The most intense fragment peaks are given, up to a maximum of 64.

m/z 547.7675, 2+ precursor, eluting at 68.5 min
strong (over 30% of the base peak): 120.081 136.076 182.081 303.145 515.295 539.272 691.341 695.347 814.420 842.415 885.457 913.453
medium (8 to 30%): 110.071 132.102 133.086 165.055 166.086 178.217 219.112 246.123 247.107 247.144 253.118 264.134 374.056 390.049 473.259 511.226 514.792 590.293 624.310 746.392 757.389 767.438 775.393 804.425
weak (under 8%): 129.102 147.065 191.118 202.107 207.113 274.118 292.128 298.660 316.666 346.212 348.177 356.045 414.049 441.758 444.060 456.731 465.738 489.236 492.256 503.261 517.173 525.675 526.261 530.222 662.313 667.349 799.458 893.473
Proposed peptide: [Gln->pyro-Glu]-QRQDIAFAY
Estimated confidence: 0.99
Modifications: cyclisation to pyroglutamate on the N-terminus
Calculated monoisotopic mass: 1093.5193 Da
Bonds covered: 6 of 8
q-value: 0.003
Organism: Homo sapiens
Neutral mass: 1093.520 Da
Residues whose order the peaks leave open: R2-D4
What each peak is: 120.081 (imm F) | 136.076 (imm Y) | 182.081 (y(1)) | 191.118 (internal AF-28) | 219.112 (internal AF) | 253.118 (y(2)) | 348.177 (b(6)^2) | 492.256 (y(8)^2) | 511.226 (b(4)) | 624.310 (b(5)) | 667.349 (a(6)) | 695.347 (b(6)) | 814.420 (a(7)) | 842.415 (b(7)) | 885.457 (a(8)) | 913.453 (b(8))

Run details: The sample under study is from Homo sapiens. Conditions of this sample: extract: HLA-I bound peptides (immunoprecipitation). No protease was used to prepare these peptides. Acquisition details: instrument Orbitrap Fusion Lumos, fragmentation HCD.